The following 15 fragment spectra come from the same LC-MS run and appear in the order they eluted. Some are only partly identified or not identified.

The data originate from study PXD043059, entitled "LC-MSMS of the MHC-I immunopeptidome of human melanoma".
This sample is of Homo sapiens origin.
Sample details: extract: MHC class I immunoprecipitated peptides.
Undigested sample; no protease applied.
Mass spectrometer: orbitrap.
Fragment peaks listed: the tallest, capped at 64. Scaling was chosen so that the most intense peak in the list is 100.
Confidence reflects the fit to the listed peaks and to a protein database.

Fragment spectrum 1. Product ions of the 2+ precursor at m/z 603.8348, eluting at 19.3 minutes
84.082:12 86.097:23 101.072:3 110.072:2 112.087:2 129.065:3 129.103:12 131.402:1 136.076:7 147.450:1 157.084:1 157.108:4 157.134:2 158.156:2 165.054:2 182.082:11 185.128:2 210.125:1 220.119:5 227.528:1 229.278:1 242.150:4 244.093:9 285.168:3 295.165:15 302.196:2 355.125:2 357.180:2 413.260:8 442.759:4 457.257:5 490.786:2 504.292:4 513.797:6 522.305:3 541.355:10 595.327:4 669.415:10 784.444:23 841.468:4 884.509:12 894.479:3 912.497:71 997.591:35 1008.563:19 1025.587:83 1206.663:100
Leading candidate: RQKKQDGALY [near certain]
Calculated monoisotopic mass: 1205.6517 Da
Protein match: General transcription factor IIH subunit 1 (GTF2H1, P32780)
Ions assigned:
84.082 12 imm K-17
86.097 23 imm L/I
101.072 3 imm Q
110.072 2 ?
112.087 2 imm R-17
129.065 3 GA internal
129.103 12 ?
131.402 1 ?
136.076 7 imm Y
147.450 1 ?
157.084 1 ?
157.108 4 ?
157.134 2 AL-28 internal
158.156 2 ?
165.054 2 ?
182.082 11 y1
185.128 2 AL internal
210.125 1 ?
220.119 5 ?
227.528 1 ?
229.278 1 ?
242.150 4 GAL internal
244.093 9 QD internal
285.168 3 b2
295.165 15 y2
302.196 2 ?
355.125 2 ?
357.180 2 ?
413.260 8 b3
442.759 4 ?
457.257 5 ?
490.786 2 ?
504.292 4 b9-18^2
513.797 6 ?
522.305 3 ?
541.355 10 b4
595.327 4 p-17^2
669.415 10 b5
784.444 23 b6
841.468 4 b7
884.509 12 a8
894.479 3 b8-18
912.497 71 b8
997.591 35 a9
1008.563 19 b9-17
1025.587 83 b9
1206.663 100 p

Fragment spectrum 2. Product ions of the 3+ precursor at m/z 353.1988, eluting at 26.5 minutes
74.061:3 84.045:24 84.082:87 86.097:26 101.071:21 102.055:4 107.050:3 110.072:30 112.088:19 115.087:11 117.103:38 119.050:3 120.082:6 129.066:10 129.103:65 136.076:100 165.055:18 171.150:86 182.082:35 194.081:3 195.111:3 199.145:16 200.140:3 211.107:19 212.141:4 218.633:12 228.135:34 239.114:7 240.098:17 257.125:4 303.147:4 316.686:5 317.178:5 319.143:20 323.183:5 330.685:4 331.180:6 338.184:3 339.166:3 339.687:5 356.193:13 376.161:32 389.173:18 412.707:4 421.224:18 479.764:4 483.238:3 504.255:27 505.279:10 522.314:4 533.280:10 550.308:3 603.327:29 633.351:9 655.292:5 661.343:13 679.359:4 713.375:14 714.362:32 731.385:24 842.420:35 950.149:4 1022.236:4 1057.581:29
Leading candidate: VVQQVKGHY [near certain]
Calculated monoisotopic mass: 1056.5716 Da
Protein match: Major centromere autoantigen B (CENPB, P07199)
Ions assigned:
74.061 3 ?
84.045 24 imm Q-17
84.082 87 imm K-17
86.097 26 ?
101.071 21 imm Q
102.055 4 ?
107.050 3 ?
110.072 30 imm H
112.088 19 ?
115.087 11 ?
117.103 38 ?
119.050 3 ?
120.082 6 ?
129.066 10 ?
129.103 65 ?
136.076 100 imm Y
165.055 18 ?
171.150 86 a2
182.082 35 y1
194.081 3 ?
195.111 3 ?
199.145 16 b2
200.140 3 VQ-28 internal
211.107 19 ?
212.141 4 ?
218.633 12 ?
228.135 34 VQ internal
239.114 7 ?
240.098 17 ?
257.125 4 QQ internal
303.147 4 ?
316.686 5 ?
317.178 5 ?
319.143 20 y2
323.183 5 KGH internal
330.685 4 ?
331.180 6 ?
338.184 3 ?
339.166 3 ?
339.687 5 ?
356.193 13 VQQ internal
376.161 32 y3
389.173 18 ?
412.707 4 ?
421.224 18 ?
479.764 4 y8^2
483.238 3 ?
504.255 27 y4
505.279 10 ?
522.314 4 ?
533.280 10 ?
550.308 3 ?
603.327 29 y5
633.351 9 ?
655.292 5 ?
661.343 13 ?
679.359 4 ?
713.375 14 ?
714.362 32 y6-17
731.385 24 y6
842.420 35 y7-17
950.149 4 ?
1022.236 4 ?
1057.581 29 p

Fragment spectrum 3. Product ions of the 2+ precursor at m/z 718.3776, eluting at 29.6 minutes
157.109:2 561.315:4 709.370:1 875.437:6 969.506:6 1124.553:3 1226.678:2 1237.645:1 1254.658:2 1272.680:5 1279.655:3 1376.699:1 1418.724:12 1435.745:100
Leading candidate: RFKEHRDTALY [very likely]
Calculated monoisotopic mass: 1434.7368 Da
Protein match: Tuberin (TSC2, P49815)
Ions assigned:
157.109 2 ?
561.315 4 b4
709.370 1 p-18^2
875.437 6 y7
969.506 6 b7
1124.553 3 b9-17
1226.678 2 a10
1237.645 1 b10-17
1254.658 2 b10
1272.680 5 ?
1279.655 3 y10
1376.699 1 ?
1418.724 12 ?
1435.745 100 p

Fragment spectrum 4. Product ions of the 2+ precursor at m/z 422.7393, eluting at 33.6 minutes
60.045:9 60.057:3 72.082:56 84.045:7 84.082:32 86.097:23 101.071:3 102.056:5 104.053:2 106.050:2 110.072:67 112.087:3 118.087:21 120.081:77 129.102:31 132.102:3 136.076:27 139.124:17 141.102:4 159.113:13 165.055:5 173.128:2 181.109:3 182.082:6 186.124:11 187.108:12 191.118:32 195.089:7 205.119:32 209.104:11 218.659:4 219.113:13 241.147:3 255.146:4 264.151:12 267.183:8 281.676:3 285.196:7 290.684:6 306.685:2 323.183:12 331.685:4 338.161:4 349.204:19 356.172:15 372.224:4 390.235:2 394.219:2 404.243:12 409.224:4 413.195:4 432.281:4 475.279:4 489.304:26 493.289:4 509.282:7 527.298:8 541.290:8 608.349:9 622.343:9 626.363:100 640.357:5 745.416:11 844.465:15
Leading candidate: FAHGKVSV [near certain]
Calculated monoisotopic mass: 843.4603 Da
Protein match: Ribosomal RNA small subunit methyltransferase NEP1 (EMG1, Q92979)
Ions assigned:
60.045 9 imm S
60.057 3 ?
72.082 56 imm V
84.045 7 ?
84.082 32 imm K-17
86.097 23 ?
101.071 3 ?
102.056 5 ?
104.053 2 ?
106.050 2 ?
110.072 67 imm H
112.087 3 ?
118.087 21 y1
120.081 77 imm F
129.102 31 ?
132.102 3 ?
136.076 27 ?
139.124 17 ?
141.102 4 ?
159.113 13 ?
165.055 5 ?
173.128 2 ?
181.109 3 AH-28 internal
182.082 6 ?
186.124 11 GK internal
187.108 12 y2-18
191.118 32 a2
195.089 7 HG internal
205.119 32 y2
209.104 11 AH internal
218.659 4 ?
219.113 13 b2
241.147 3 ?
255.146 4 ?
264.151 12 ?
267.183 8 ?
281.676 3 ?
285.196 7 ?
290.684 6 ?
306.685 2 ?
323.183 12 HGK internal
331.685 4 ?
338.161 4 b3-18
349.204 19 y7^2
356.172 15 b3
372.224 4 GKVS internal
390.235 2 ?
394.219 2 AHGK internal
404.243 12 ?
409.224 4 ?
413.195 4 b4
432.281 4 y4
475.279 4 ?
489.304 26 y5
493.289 4 ?
509.282 7 ?
527.298 8 ?
541.290 8 b5
608.349 9 y6-18
622.343 9 b6-18
626.363 100 y6
640.357 5 b6
745.416 11 ?
844.465 15 p

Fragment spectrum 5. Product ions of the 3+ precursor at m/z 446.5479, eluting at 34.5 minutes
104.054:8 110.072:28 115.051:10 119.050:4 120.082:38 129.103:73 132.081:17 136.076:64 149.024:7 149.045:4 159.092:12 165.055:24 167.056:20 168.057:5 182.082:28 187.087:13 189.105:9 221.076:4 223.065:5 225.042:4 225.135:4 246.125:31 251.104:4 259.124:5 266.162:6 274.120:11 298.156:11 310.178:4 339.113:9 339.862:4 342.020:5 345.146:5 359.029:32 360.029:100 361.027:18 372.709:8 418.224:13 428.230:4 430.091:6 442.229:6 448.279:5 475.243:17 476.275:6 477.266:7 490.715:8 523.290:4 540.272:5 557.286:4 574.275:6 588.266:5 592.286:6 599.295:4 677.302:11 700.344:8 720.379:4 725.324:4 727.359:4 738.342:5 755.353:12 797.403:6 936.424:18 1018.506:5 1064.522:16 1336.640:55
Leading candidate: SWKPNHKDYY [near certain]
Calculated monoisotopic mass: 1336.6200 Da
Protein match: Cullin-9 (CUL9, Q8IWT3)
Ions assigned:
104.054 8 ?
110.072 28 imm H
115.051 10 ?
119.050 4 ?
120.082 38 ?
129.103 73 ?
132.081 17 ?
136.076 64 imm Y
149.024 7 ?
149.045 4 ?
159.092 12 imm W
165.055 24 ?
167.056 20 ?
168.057 5 ?
182.082 28 y1
187.087 13 ?
189.105 9 ?
221.076 4 ?
223.065 5 ?
225.042 4 ?
225.135 4 ?
246.125 31 a2
251.104 4 ?
259.124 5 ?
266.162 6 ?
274.120 11 b2
298.156 11 b5-18^2
310.178 4 ?
339.113 9 ?
339.862 4 ?
342.020 5 ?
345.146 5 y2
359.029 32 ?
360.029 100 ?
361.027 18 ?
372.709 8 ?
418.224 13 ?
428.230 4 ?
430.091 6 ?
442.229 6 ?
448.279 5 ?
475.243 17 ?
476.275 6 ?
477.266 7 ?
490.715 8 ?
523.290 4 ?
540.272 5 ?
557.286 4 ?
574.275 6 ?
588.266 5 y4
592.286 6 PNHKD internal
599.295 4 ?
677.302 11 ?
700.344 8 ?
720.379 4 ?
725.324 4 y5
727.359 4 ?
738.342 5 ?
755.353 12 PNHKDY internal
797.403 6 ?
936.424 18 y7
1018.506 5 ?
1064.522 16 y8
1336.640 55 ?

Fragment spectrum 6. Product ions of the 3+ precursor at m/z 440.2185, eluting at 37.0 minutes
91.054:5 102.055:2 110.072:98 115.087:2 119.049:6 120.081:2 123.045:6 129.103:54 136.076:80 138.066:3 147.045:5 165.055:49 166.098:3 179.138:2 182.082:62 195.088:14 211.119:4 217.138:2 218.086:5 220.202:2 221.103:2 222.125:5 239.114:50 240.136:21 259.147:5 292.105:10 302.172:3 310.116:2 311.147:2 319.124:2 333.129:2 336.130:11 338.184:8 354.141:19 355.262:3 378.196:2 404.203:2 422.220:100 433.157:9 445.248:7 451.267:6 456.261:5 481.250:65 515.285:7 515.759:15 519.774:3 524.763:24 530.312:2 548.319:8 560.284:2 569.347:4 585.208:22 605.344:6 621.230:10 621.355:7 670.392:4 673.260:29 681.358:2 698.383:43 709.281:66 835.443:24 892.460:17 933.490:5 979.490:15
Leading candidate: RVAELEHGSSAY [near certain]
Calculated monoisotopic mass: 1317.6313 Da
Protein match: Neuronal pentraxin receptor (NPTXR, O95502)
Ions assigned:
91.054 5 ?
102.055 2 imm E
110.072 98 imm H
115.087 2 ?
119.049 6 ?
120.081 2 b2-17^2
123.045 6 ?
129.103 54 ?
136.076 80 imm Y
138.066 3 ?
147.045 5 ?
165.055 49 ?
166.098 3 ?
179.138 2 ?
182.082 62 y1
195.088 14 HG internal
211.119 4 ?
217.138 2 ?
218.086 5 ?
220.202 2 ?
221.103 2 ?
222.125 5 ?
239.114 50 ?
240.136 21 ?
259.147 5 ?
292.105 10 ?
302.172 3 ?
310.116 2 ?
311.147 2 ?
319.124 2 ?
333.129 2 ?
336.130 11 ?
338.184 8 ?
354.141 19 ?
355.262 3 ?
378.196 2 ?
404.203 2 ?
422.220 100 ?
433.157 9 ?
445.248 7 ?
451.267 6 ?
456.261 5 b4
481.250 65 b9-18^2
515.285 7 ?
515.759 15 ?
519.774 3 ?
524.763 24 b10-18^2
530.312 2 ?
548.319 8 ?
560.284 2 b11-18^2
569.347 4 b5
585.208 22 ?
605.344 6 ?
621.230 10 ?
621.355 7 ?
670.392 4 a6
673.260 29 ?
681.358 2 b6-17
698.383 43 b6
709.281 66 ?
835.443 24 b7
892.460 17 b8
933.490 5 ?
979.490 15 b9

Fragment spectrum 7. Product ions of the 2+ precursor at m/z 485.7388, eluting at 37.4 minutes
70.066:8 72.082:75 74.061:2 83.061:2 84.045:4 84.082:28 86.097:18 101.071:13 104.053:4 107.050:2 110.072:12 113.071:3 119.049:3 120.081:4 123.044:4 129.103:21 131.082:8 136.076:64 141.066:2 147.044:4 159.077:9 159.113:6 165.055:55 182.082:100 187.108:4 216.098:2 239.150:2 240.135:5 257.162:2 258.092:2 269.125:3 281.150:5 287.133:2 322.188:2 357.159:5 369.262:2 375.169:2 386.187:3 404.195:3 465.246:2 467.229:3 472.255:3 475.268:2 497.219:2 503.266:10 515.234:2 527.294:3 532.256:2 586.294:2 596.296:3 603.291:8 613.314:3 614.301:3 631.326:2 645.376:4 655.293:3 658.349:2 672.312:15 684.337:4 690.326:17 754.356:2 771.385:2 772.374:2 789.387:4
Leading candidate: ASQKGMSVY [near certain]
Calculated monoisotopic mass: 969.4590 Da
Protein match: Calponin-3 (CNN3, Q15417)
Ions assigned:
70.066 8 ?
72.082 75 imm V
74.061 2 ?
83.061 2 ?
84.045 4 imm Q-17
84.082 28 imm K-17
86.097 18 ?
101.071 13 imm Q
104.053 4 imm M
107.050 2 ?
110.072 12 ?
113.071 3 ?
119.049 3 ?
120.081 4 ?
123.044 4 ?
129.103 21 ?
131.082 8 a2
136.076 64 imm Y
141.066 2 b2-18
147.044 4 ?
159.077 9 b2
159.113 6 SV-28 internal
165.055 55 ?
182.082 100 y1
187.108 4 SV internal
216.098 2 SQ internal
239.150 2 ?
240.135 5 ?
257.162 2 QK internal
258.092 2 ?
269.125 3 b3-18
281.150 5 y2
287.133 2 b3
322.188 2 ?
357.159 5 ?
369.262 2 ?
375.169 2 GMSV internal
386.187 3 b8-18^2
404.195 3 KGMS internal
465.246 2 ?
467.229 3 ?
472.255 3 b5
475.268 2 ?
497.219 2 ?
503.266 10 ?
515.234 2 ?
527.294 3 ?
532.256 2 ?
586.294 2 ?
596.296 3 ?
603.291 8 b6
613.314 3 ?
614.301 3 ?
631.326 2 ?
645.376 4 ?
655.293 3 ?
658.349 2 ?
672.312 15 b7-18
684.337 4 y6
690.326 17 b7
754.356 2 ?
771.385 2 b8-18
772.374 2 b8-17
789.387 4 b8

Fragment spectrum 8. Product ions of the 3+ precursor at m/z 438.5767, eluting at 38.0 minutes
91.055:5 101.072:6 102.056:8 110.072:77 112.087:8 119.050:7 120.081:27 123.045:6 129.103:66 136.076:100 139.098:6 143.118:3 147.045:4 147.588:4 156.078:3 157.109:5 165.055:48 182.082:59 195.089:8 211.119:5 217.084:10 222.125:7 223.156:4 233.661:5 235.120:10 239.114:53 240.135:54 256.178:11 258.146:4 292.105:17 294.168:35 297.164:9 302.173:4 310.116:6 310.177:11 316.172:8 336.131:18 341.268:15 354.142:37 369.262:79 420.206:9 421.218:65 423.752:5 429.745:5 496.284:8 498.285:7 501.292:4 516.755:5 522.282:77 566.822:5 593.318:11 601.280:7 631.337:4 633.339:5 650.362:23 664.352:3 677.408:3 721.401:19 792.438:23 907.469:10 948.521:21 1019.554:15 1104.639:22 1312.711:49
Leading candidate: RHLDAAQRALY [near certain]
Calculated monoisotopic mass: 1312.7000 Da
Protein match: Zinc finger protein 485 (ZNF485, Q8NCK3)
Ions assigned:
91.055 5 ?
101.072 6 imm Q
102.056 8 ?
110.072 77 imm H
112.087 8 imm R-17
119.050 7 ?
120.081 27 ?
123.045 6 ?
129.103 66 ?
136.076 100 imm Y
139.098 6 ?
143.118 3 ?
147.045 4 ?
147.588 4 b2^2
156.078 3 ?
157.109 5 ?
165.055 48 ?
182.082 59 y1
195.089 8 ?
211.119 5 ?
217.084 10 ?
222.125 7 ?
223.156 4 ?
233.661 5 ?
235.120 10 ?
239.114 53 ?
240.135 54 ?
256.178 11 ?
258.146 4 ?
292.105 17 ?
294.168 35 b2
297.164 9 b5^2
302.173 4 ?
310.116 6 ?
310.177 11 ?
316.172 8 ?
336.131 18 ?
341.268 15 ?
354.142 37 ?
369.262 79 ?
420.206 9 ?
421.218 65 ?
423.752 5 ?
429.745 5 ?
496.284 8 ?
498.285 7 ?
501.292 4 ?
516.755 5 ?
522.282 77 b4
566.822 5 b10^2
593.318 11 b5
601.280 7 ?
631.337 4 ?
633.339 5 y5-17
650.362 23 y5
664.352 3 b6
677.408 3 ?
721.401 19 y6
792.438 23 y7
907.469 10 y8
948.521 21 b8
1019.554 15 b9
1104.639 22 ?
1312.711 49 ?

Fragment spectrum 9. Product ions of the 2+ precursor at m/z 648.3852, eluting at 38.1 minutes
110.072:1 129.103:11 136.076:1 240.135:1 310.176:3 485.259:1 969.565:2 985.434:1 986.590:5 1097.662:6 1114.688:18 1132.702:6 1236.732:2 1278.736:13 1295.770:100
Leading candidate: RVRLKGFEKY [toss-up]
Ions assigned:
110.072 1 ?
129.103 11 ?
136.076 1 imm Y
240.135 1 ?
310.176 3 y2
485.259 1 ?
969.565 2 b8-17
985.434 1 ?
986.590 5 b8
1097.662 6 b9-17
1114.688 18 b9
1132.702 6 ?
1236.732 2 ?
1278.736 13 ?
1295.770 100 ?

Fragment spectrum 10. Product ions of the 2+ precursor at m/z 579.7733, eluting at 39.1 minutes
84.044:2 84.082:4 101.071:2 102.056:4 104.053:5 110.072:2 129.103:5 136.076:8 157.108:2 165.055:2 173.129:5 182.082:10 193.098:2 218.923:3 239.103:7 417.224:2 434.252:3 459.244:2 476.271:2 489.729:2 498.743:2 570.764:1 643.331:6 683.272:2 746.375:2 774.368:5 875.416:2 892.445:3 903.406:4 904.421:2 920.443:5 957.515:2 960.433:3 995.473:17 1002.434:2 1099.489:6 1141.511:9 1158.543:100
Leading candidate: RYRPSMEGY [near certain]
Calculated monoisotopic mass: 1157.5288 Da
Protein match: Catenin delta-1 (CTNND1, O60716)
Ions assigned:
84.044 2 imm E-18
84.082 4 ?
101.071 2 ?
102.056 4 imm E
104.053 5 imm M
110.072 2 ?
129.103 5 ?
136.076 8 imm Y
157.108 2 ?
165.055 2 ?
173.129 5 ?
182.082 10 y1
193.098 2 ?
218.923 3 ?
239.103 7 y2
417.224 2 YRP internal
434.252 3 ?
459.244 2 b3-17
476.271 2 b3
489.729 2 ?
498.743 2 ?
570.764 1 p-18^2
643.331 6 b5-17
683.272 2 y6
746.375 2 ?
774.368 5 b6-17
875.416 2 ?
892.445 3 a7
903.406 4 b7-17
904.421 2 ?
920.443 5 b7
957.515 2 ?
960.433 3 b8-17
995.473 17 ?
1002.434 2 y8
1099.489 6 ?
1141.511 9 ?
1158.543 100 p

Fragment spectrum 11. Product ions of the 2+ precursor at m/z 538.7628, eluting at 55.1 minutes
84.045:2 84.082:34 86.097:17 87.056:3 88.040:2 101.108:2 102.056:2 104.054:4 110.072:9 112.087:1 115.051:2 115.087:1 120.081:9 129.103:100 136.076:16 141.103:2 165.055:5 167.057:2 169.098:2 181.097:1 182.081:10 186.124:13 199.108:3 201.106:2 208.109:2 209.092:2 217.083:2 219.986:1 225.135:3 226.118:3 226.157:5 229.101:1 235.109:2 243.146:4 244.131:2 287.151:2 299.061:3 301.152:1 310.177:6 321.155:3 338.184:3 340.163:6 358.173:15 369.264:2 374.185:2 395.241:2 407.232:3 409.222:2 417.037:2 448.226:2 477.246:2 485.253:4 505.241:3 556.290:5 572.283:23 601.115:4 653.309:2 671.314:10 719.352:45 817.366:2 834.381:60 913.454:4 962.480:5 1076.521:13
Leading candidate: GGKDFSFRY [near certain]
Calculated monoisotopic mass: 1075.5087 Da
Protein match: Atlastin-3 (ATL3, Q6DD88)
Ions assigned:
84.045 2 ?
84.082 34 imm K-17
86.097 17 ?
87.056 3 a2
88.040 2 imm D
101.108 2 imm K
102.056 2 ?
104.054 4 ?
110.072 9 ?
112.087 1 imm R-17
115.051 2 b2
115.087 1 ?
120.081 9 imm F
129.103 100 ?
136.076 16 imm Y
141.103 2 ?
165.055 5 ?
167.057 2 ?
169.098 2 ?
181.097 1 ?
182.081 10 y1
186.124 13 GK internal
199.108 3 ?
201.106 2 ?
208.109 2 ?
209.092 2 ?
217.083 2 ?
219.986 1 ?
225.135 3 b3-18
226.118 3 b3-17
226.157 5 ?
229.101 1 ?
235.109 2 FS internal
243.146 4 b3
244.131 2 KD internal
287.151 2 ?
299.061 3 ?
301.152 1 GKD internal
310.177 6 ?
321.155 3 y2-17
338.184 3 y2
340.163 6 b4-18
358.173 15 b4
369.264 2 ?
374.185 2 ?
395.241 2 ?
407.232 3 ?
409.222 2 ?
417.037 2 ?
448.226 2 b8^2
477.246 2 a5
485.253 4 y3
505.241 3 b5
556.290 5 ?
572.283 23 y4
601.115 4 ?
653.309 2 ?
671.314 10 ?
719.352 45 y5
817.366 2 ?
834.381 60 y6
913.454 4 ?
962.480 5 y7
1076.521 13 p

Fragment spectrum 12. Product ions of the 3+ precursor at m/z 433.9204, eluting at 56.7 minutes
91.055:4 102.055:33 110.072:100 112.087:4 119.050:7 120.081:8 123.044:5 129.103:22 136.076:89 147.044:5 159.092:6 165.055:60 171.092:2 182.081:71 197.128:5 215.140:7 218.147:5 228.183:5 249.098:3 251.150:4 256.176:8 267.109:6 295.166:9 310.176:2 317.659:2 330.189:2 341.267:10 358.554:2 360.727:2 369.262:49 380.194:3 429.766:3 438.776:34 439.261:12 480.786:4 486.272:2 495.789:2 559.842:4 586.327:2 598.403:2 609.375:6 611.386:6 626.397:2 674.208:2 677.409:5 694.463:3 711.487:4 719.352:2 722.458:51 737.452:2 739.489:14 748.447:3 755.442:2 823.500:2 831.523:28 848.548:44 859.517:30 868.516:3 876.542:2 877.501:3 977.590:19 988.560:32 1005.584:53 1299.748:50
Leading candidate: KLREVLHELY [near certain]
Calculated monoisotopic mass: 1298.7347 Da
Protein match: V-type proton ATPase subunit C 1 (ATP6V1C1, P21283)
Ions assigned:
91.055 4 ?
102.055 33 imm E
110.072 100 imm H
112.087 4 imm R-17
119.050 7 ?
120.081 8 ?
123.044 5 ?
129.103 22 ?
136.076 89 imm Y
147.044 5 ?
159.092 6 ?
165.055 60 ?
171.092 2 ?
182.081 71 y1
197.128 5 ?
215.140 7 ?
218.147 5 ?
228.183 5 ?
249.098 3 HE-18 internal
251.150 4 LH internal
256.176 8 ?
267.109 6 HE internal
295.166 9 y2
310.176 2 ?
317.659 2 ?
330.189 2 ?
341.267 10 ?
358.554 2 ?
360.727 2 ?
369.262 49 ?
380.194 3 LHE internal
429.766 3 b7-18^2
438.776 34 b7^2
439.261 12 ?
480.786 4 ?
486.272 2 ?
495.789 2 ?
559.842 4 b9^2
586.327 2 y9^2
598.403 2 a5
609.375 6 b5-17
611.386 6 ?
626.397 2 b5
674.208 2 ?
677.409 5 ?
694.463 3 ?
711.487 4 a6
719.352 2 ?
722.458 51 b6-17
737.452 2 ?
739.489 14 b6
748.447 3 ?
755.442 2 ?
823.500 2 ?
831.523 28 ?
848.548 44 a7
859.517 30 b7-17
868.516 3 ?
876.542 2 b7
877.501 3 ?
977.590 19 a8
988.560 32 b8-17
1005.584 53 b8
1299.748 50 p

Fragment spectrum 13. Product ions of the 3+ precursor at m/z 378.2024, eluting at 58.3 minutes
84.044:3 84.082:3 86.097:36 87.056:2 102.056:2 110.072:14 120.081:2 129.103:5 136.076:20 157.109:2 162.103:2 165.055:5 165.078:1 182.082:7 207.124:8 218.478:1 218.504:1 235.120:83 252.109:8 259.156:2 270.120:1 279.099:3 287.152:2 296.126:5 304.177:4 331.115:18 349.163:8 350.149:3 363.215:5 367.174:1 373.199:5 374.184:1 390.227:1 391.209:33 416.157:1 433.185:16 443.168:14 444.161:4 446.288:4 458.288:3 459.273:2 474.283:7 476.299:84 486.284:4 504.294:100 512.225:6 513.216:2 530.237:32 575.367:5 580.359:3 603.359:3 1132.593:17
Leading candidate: RFSLVPHNY [near certain]
Calculated monoisotopic mass: 1131.5825 Da
Protein match: Protein Niban 2 (NIBAN2, Q96TA1)
Ions assigned:
84.044 3 ?
84.082 3 ?
86.097 36 imm L/I
87.056 2 imm N
102.056 2 ?
110.072 14 imm H
120.081 2 imm F
129.103 5 ?
136.076 20 imm Y
157.109 2 ?
162.103 2 ?
165.055 5 ?
165.078 1 ?
182.082 7 y1
207.124 8 PH-28 internal
218.478 1 ?
218.504 1 ?
235.120 83 PH internal
252.109 8 HN internal
259.156 2 ?
270.120 1 ?
279.099 3 y2-17
287.152 2 b2-17
296.126 5 y2
304.177 4 b2
331.115 18 ?
349.163 8 PHN internal
350.149 3 ?
363.215 5 a3
367.174 1 ?
373.199 5 b3-18
374.184 1 b3-17
390.227 1 ?
391.209 33 b3
416.157 1 y3-17
433.185 16 y3
443.168 14 ?
444.161 4 ?
446.288 4 ?
458.288 3 ?
459.273 2 ?
474.283 7 ?
476.299 84 a4
486.284 4 b4-18
504.294 100 b4
512.225 6 y4-18
513.216 2 y4-17
530.237 32 y4
575.367 5 a5
580.359 3 ?
603.359 3 b5
1132.593 17 p

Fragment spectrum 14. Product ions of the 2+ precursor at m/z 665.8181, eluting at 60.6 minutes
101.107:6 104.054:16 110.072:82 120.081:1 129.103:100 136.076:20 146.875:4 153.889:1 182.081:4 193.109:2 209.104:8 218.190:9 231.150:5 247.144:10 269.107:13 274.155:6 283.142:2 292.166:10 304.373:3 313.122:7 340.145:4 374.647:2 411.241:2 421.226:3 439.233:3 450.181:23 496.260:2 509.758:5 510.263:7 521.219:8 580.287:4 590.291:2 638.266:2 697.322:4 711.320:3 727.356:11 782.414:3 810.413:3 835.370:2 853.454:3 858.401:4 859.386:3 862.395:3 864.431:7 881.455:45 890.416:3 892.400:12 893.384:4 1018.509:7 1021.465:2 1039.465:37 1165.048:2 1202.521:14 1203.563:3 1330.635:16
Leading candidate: KYFGSNIAHMY [near certain]
Calculated monoisotopic mass: 1329.6176 Da
Protein match: Lysine-specific demethylase 4C (KDM4C, Q9H3R0)
Ions assigned:
101.107 6 a1
104.054 16 imm M
110.072 82 imm H
120.081 1 imm F
129.103 100 ?
136.076 20 imm Y
146.875 4 ?
153.889 1 ?
182.081 4 y1
193.109 2 ?
209.104 8 AH internal
218.190 9 ?
231.150 5 ?
247.144 10 ?
269.107 13 HM internal
274.155 6 b2-18
283.142 2 b5-18^2
292.166 10 b2
304.373 3 ?
313.122 7 y2
340.145 4 AHM internal
374.647 2 ?
411.241 2 a3
421.226 3 b3-18
439.233 3 b3
450.181 23 y3
496.260 2 b4
509.758 5 b9^2
510.263 7 ?
521.219 8 y4
580.287 4 ?
590.291 2 ?
638.266 2 ?
697.322 4 b6
711.320 3 ?
727.356 11 ?
782.414 3 a7
810.413 3 b7
835.370 2 y7
853.454 3 a8
858.401 4 ?
859.386 3 ?
862.395 3 ?
864.431 7 b8-17
881.455 45 b8
890.416 3 ?
892.400 12 y8
893.384 4 ?
1018.509 7 b9
1021.465 2 y9-18
1039.465 37 y9
1165.048 2 ?
1202.521 14 y10
1203.563 3 ?
1330.635 16 ?

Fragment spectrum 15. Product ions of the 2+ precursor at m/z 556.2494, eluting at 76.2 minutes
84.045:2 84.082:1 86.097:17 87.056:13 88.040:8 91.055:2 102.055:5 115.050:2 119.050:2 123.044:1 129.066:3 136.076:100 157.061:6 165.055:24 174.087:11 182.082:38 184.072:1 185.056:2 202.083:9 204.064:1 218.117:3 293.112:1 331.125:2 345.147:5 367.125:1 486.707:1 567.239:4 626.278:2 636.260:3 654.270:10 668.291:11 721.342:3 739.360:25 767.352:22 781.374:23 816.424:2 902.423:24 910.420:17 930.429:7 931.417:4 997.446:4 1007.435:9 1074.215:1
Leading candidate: NSESSPTLNY [likely]
Ions assigned:
84.045 2 imm E-18
84.082 1 ?
86.097 17 imm L/I
87.056 13 a1
88.040 8 ?
91.055 2 ?
102.055 5 imm E
115.050 2 ?
119.050 2 ?
123.044 1 ?
129.066 3 ?
136.076 100 imm Y
157.061 6 ?
165.055 24 ?
174.087 11 a2
182.082 38 y1
184.072 1 b2-18
185.056 2 b2-17
202.083 9 b2
204.064 1 ?
218.117 3 ?
293.112 1 ?
331.125 2 b3
345.147 5 ?
367.125 1 ?
486.707 1 ?
567.239 4 ?
626.278 2 ?
636.260 3 ?
654.270 10 ?
668.291 11 ?
721.342 3 ?
739.360 25 ?
767.352 22 ?
781.374 23 y7
816.424 2 ?
902.423 24 a9
910.420 17 y8
930.429 7 b9
931.417 4 ?
997.446 4 y9
1007.435 9 ?
1074.215 1 ?